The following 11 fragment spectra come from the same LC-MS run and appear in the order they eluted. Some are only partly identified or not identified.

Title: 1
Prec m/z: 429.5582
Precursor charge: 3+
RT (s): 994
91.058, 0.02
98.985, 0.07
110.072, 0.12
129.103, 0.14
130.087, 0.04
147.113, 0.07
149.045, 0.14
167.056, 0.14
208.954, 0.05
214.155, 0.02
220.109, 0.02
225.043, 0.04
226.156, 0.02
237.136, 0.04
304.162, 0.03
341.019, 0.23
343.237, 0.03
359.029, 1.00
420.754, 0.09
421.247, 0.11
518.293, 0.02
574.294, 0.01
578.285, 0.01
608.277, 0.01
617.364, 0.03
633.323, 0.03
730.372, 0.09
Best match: VHNADAAQHPVK, probability 90%
Assignments: y1-H2O (129.10), imm H (110.07), y1 (147.11), y1-NH3 (130.09), b2 (237.14), y3 (343.24), b6 (608.28)

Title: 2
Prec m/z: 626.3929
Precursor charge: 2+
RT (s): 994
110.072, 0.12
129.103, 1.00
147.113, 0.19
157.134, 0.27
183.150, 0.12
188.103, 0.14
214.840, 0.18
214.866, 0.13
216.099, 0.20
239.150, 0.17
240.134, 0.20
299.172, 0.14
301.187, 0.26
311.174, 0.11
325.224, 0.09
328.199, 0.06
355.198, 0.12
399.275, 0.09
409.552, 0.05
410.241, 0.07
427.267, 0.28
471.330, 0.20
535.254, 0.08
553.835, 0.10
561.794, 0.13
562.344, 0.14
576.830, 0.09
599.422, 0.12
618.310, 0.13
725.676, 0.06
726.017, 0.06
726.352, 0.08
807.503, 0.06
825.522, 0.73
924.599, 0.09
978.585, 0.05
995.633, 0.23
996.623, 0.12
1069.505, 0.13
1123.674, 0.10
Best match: KQAVPEKPVKK, probability 99%
Assignments: y1-H2O (129.10), y7 (825.52), b4 (427.27), y9 (995.63), y4 (471.33), b2-NH3 (240.13), y1 (147.11), b2-H2O (239.15), int. QAV (299.17), y10++ (562.34), int. PEK (355.20), y5 (599.42), b3-NH3 (311.17), y10 (1123.67), y10-NH3++ (553.84), int. KPV (325.22), a4 (399.28), y8 (924.60), b4-NH3 (410.24), b3 (328.20), y7-H2O (807.50), y9-NH3 (978.59)

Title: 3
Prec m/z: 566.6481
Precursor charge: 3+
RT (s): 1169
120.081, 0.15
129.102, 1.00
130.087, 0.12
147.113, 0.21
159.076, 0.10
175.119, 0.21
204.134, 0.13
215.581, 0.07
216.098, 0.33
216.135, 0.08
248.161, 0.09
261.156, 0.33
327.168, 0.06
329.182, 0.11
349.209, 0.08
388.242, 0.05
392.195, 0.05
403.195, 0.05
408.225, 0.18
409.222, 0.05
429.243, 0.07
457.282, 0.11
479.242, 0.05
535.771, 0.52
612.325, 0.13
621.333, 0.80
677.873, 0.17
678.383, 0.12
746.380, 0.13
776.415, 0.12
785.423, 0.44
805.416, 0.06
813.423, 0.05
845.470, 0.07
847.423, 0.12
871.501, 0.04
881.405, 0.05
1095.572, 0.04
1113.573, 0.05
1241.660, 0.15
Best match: KSQLPGSESARKPGQK, probability 90%
Assignments: y1-H2O (129.10), y12++ (621.33), y15++ (785.42), y1 (147.11), y13++ (677.87), y12 (1241.66), y12-H2O++ (612.33), y1-NH3 (130.09), b15++ (776.42), b4 (457.28), int. SQL (329.18), b2 (216.14), y4 (429.24), b3-NH3 (327.17), y8 (871.50)

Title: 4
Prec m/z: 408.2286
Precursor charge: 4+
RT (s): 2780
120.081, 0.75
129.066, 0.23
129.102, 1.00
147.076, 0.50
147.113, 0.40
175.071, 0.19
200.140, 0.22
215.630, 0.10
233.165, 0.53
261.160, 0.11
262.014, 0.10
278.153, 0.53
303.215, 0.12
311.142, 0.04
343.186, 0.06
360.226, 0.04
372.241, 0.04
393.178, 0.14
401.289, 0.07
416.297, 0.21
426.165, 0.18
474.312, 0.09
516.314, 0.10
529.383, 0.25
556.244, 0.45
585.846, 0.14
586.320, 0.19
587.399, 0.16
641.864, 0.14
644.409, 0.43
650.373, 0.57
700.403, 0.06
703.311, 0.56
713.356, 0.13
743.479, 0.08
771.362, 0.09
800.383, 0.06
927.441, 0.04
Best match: SSGVEGRDVVDLIRK, probability 99%
Assignments: y1-H2O (129.10), y11++ (650.37), a2 (147.08), y5 (644.41), y1 (147.11), y4 (529.38), y3-NH3++ (200.14), y3 (416.30), b2 (175.07), y10++ (585.85), y11-NH3++ (641.86), y2 (303.22), y6 (743.48), y6++ (372.24)

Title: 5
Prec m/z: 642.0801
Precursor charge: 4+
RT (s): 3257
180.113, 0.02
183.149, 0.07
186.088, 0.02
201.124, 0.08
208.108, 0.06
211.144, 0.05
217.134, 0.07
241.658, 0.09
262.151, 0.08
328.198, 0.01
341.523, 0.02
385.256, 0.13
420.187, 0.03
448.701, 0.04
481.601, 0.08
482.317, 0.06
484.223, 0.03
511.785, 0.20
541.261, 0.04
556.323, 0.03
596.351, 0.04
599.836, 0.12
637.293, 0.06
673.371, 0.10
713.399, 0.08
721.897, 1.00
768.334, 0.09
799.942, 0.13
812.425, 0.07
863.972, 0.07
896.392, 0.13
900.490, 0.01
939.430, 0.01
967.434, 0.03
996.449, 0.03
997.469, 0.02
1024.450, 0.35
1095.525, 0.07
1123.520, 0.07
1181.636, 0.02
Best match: RSYETMAGAGVPFSANGRPLASGIR, probability 90%
Assignments: y14++ (721.90), b10 (1024.45), b8 (896.39), y16++ (799.94), y12++ (599.84), y13++ (673.37), b6 (768.33), y14+++ (481.60), a11 (1095.53), int. PL-CO (183.15), y18++ (863.97), b11 (1123.52), b5 (637.29), int. PL (211.14), b8++ (448.70), b9++ (484.22), b9 (967.43), y11++ (556.32), b7++ (420.19), y12-NH3 (1181.64), int. AN (186.09), a9 (939.43), y3-NH3 (328.20)

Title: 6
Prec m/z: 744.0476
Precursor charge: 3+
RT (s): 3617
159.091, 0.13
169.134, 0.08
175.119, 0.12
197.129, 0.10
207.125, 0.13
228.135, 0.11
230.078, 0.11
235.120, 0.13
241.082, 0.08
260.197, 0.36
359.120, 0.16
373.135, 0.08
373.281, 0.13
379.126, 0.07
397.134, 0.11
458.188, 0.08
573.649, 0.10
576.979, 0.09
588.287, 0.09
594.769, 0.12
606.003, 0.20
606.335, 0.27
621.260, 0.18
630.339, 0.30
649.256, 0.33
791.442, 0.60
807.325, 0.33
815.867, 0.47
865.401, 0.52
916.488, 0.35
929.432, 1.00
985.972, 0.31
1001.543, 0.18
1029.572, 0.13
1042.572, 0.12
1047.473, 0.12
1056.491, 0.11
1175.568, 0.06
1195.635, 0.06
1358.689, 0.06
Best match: (pyro)-QESSPHGTPQRPVDMVQLLK, probability 90%
Assignments: b17++ (929.43), y14++ (791.44), b16++ (865.40), b15++ (815.87), y2 (260.20), b6 (649.26), b8 (807.33), b18++ (985.97), a6 (621.26), int. PH-CO (207.13), y3 (373.28), int. PH (235.12), b11++ (594.77), b4-H2O (397.13), int. VQ (228.14), int. PV (197.13), int. PV-CO (169.13), b2 (241.08)

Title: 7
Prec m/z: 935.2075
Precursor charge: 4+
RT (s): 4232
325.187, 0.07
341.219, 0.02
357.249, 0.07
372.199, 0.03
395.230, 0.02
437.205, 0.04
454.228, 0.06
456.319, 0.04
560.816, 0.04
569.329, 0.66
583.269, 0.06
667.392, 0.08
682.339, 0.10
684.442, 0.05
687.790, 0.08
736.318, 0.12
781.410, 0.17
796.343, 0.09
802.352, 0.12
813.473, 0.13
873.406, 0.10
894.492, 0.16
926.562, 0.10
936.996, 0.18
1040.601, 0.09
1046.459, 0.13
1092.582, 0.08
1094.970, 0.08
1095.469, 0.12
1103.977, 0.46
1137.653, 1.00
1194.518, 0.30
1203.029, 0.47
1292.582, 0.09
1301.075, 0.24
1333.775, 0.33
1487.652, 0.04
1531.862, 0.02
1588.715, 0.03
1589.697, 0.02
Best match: RSQKEEDEQEDLTKDMEDPTPVPNIEEVVLPK, probability 90%
Assignments: y10 (1137.65), y10++ (569.33), b20++ (1203.03), b18++ (1103.98), y12 (1333.78), b20-NH3++ (1194.52), b22++ (1301.08), y7 (813.47), b17++ (1046.46), b20+++ (802.35), b18-NH3++ (1095.47), b18+++ (736.32), int. PNIEEV (682.34), b7 (873.41), y8 (926.56), y9 (1040.60), b22-NH3++ (1292.58), b11++ (687.79), y12++ (667.39), b18-H2O++ (1094.97), int. PNI (325.19), y3 (357.25), int. PNIEE (583.27), int. PNIE (454.23), b12 (1487.65), b7++ (437.21), y4 (456.32), y10-NH3++ (560.82), b13 (1588.72), b3 (372.20), int. PTPV (395.23), y14 (1531.86)

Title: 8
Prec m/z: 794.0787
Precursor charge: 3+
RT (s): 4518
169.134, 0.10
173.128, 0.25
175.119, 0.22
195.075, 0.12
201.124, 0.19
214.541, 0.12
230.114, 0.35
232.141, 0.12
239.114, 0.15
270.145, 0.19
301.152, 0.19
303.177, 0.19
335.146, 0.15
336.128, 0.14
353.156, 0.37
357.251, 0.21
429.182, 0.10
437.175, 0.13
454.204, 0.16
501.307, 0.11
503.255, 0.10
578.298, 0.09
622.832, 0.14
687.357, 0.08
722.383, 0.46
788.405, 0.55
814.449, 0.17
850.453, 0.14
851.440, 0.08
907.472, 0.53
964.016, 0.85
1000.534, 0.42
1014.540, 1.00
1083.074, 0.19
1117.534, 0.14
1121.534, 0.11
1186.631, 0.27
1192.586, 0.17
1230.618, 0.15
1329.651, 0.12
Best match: TNHTLNNLVETLLREEAEGAR, probability 99%
Assignments: y18++ (1014.54), y17++ (964.02), p-NH3+++ (788.41), y16++ (907.47), y19+++ (722.38), b3 (353.16), y1 (175.12), y19++ (1083.07), y3 (303.18), b4 (454.20), int. HT (239.11), b3-H2O (335.15), b3-NH3 (336.13), y11++ (622.83), y15++ (850.45), b4-NH3 (437.18), y5 (503.26), y12++ (687.36)

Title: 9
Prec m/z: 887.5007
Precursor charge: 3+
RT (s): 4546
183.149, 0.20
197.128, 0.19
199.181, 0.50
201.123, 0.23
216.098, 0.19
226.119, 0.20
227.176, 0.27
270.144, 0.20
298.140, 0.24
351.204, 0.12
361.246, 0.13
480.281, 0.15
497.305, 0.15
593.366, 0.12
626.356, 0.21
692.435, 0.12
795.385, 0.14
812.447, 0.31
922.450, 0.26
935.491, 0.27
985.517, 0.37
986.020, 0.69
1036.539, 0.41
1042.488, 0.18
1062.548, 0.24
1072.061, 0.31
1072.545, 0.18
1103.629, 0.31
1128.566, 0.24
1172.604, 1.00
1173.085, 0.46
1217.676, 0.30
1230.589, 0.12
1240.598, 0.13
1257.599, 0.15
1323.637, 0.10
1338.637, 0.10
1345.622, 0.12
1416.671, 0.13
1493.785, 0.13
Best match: ILTGGADKNVVVFDKSTEQILATLK, probability 60% or another sequence or form, probability 40%
Assignments: a2 (199.18), y10 (1103.63), y23++ (1217.68), b2 (227.18), y3 (361.25)

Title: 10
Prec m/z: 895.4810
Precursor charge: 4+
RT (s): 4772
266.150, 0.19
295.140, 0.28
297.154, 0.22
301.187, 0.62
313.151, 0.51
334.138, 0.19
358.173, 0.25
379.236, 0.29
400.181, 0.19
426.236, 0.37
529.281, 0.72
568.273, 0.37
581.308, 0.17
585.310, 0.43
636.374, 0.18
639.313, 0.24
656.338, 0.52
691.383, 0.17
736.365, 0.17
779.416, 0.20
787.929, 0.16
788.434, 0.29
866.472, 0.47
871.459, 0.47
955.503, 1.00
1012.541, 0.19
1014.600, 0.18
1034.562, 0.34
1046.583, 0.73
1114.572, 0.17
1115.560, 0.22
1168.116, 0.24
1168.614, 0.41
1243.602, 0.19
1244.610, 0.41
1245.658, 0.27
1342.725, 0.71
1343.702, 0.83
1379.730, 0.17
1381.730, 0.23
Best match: TQQLNAPIPAPLPSQLPAPSSQPAQPALHVPMPGK, probability 90%
Assignments: y19++ (955.50), y10 (1046.58), y5 (529.28), y13 (1342.73), y3 (301.19), b6 (656.34), int. PSQ (313.15), b8 (866.47), y17++ (871.46), y23++ 13C (1168.61), b5-NH3 (568.27), int. LPSQ (426.24), b10 (1034.56), int. APIP (379.24), int. PSQ-H2O (295.14), b3 (358.17), b6-NH3 (639.31), y23++ (1168.12), int. QPA (297.15), y15++ (779.42), int. PAP (266.15), int. PSSQ (400.18), int. PLPSQL (636.37), b7-NH3 (736.37), y17+++ (581.31)

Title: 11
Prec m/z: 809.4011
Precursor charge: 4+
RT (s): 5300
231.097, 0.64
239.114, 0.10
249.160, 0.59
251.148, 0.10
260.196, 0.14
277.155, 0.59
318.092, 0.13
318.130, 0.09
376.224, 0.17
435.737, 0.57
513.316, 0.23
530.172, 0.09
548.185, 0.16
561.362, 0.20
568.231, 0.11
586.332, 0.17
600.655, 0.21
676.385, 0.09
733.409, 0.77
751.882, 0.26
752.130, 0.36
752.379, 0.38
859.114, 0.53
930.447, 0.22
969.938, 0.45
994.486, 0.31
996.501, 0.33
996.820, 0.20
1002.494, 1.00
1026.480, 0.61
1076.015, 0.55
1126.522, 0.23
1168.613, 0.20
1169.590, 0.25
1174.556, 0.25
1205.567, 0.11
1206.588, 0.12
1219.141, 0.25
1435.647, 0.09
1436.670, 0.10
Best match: TESDDLHTFLFEIRETTESLHGDISTLK, probability 90%
Assignments: y7 (733.41), b2 (231.10), y8++ (435.74), y26++++ 13C2 (752.38), y26++++ 13C (752.13), y26++++ (751.88), b20-NH3++ (1174.56), y21++ (1219.14), b19++ (1126.52), y16+++ (600.66), y20++ (1168.61), y5 (561.36), b5 (548.19), y2 (260.20), int. SDD (318.09), b12 (1435.65), y6 (676.39), b5-H2O (530.17), b3 (318.13)

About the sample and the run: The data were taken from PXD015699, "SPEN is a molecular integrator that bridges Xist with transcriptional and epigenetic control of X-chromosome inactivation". Species sampled: Mus musculus. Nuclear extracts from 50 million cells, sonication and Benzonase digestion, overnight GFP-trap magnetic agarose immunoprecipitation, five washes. Proteolysis: trypsin. The instrument was Q Exactive HF-X, and the fragmentation method was HCD.